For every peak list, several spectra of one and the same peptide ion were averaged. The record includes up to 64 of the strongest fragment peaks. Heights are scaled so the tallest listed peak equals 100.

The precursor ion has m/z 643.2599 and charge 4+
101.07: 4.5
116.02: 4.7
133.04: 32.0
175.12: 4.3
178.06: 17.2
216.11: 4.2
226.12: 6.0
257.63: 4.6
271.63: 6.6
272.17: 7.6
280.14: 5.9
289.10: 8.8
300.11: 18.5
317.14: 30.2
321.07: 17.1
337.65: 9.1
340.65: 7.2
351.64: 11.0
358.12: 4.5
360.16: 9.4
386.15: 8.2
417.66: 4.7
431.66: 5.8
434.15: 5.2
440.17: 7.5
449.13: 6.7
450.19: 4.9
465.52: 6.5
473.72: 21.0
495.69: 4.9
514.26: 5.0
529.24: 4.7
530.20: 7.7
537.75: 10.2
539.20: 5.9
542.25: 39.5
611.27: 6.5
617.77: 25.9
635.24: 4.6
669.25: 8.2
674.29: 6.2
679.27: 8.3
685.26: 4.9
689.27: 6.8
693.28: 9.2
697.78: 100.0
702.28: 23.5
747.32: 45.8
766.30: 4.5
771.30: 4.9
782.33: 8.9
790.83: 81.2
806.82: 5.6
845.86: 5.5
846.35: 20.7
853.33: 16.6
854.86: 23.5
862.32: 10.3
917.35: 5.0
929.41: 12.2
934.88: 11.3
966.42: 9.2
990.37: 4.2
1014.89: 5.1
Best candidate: C(+57.02)RPQC(+57.02)C(+57.02)QSVC(+57.02)C(+57.02)QPTC(+57.02)C(+57.02)RPR [confident, 99%]
Calculated mass: 2569.0106 Da
Explained intensity: 79%
Backbone bonds with an ion: 12 of 18
Protein match: Keratin-associated protein 4-11 (KRTAP4-11, Q9BYQ6)
Residues: 50-68
Stretches of unproven order: C1-R2, P3-Q4, P13-R17
Fragment ions:
* 101.07 = immonium Q
* 133.04 = a1
* 175.12 = y1
* 226.12 = PQ internal
* 271.63 = b4++
* 272.17 = y2
* 289.10 = QC(+57.02) internal
* 300.11 = b2-NH3
* 317.14 = b2
* 321.07 = C(+57.02)C(+57.02) internal
* 351.64 = b5++
* 386.15 = PQC(+57.02) internal
* 431.66 = b6++
* 449.13 = QC(+57.02)C(+57.02) internal
* 465.52 = y10+++
* 473.72 = y7++
* 495.69 = b7++
* 514.26 = a4
* 529.24 = y8-NH3++
* 530.20 = b8-H2O++
* 537.75 = y8++
* 539.20 = b8++
* 542.25 = b4
* 617.77 = y9++
* 674.29 = a5
* 685.26 = b5-NH3
* 689.27 = y10-NH3++
* 697.78 = y10++
* 702.28 = b5
* 747.32 = y11++
* 790.83 = y12++
* 845.86 = y13-H2O++
* 846.35 = y13-NH3++
* 854.86 = y13++
* 862.32 = b6
* 929.41 = y7-NH3
* 934.88 = y14++
* 990.37 = b7
* 1014.89 = y15++

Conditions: The material is from Homo sapiens. MS2 fragmentation method: HCD.